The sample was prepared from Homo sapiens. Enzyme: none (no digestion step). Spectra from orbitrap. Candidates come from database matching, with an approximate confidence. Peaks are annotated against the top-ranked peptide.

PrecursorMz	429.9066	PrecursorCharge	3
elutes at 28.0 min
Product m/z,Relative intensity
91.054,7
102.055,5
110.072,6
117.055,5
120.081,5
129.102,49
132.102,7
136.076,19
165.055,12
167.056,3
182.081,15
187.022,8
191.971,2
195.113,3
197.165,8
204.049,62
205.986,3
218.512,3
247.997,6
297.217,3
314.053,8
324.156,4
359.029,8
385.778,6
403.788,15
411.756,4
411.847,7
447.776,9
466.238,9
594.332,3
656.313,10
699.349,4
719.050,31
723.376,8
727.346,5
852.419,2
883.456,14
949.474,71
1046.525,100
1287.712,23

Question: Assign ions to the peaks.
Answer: 102.055 [imm E]; 136.076 [imm Y]; 182.081 [y1]; 324.156 [internal PPE]; 466.238 [y3]; 594.332 [y4]; 723.376 [y5]; 852.419 [y6]; 949.474 [y7]; 1046.525 [y8]

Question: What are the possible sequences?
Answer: {"KLPPEEKQRY": "99%"}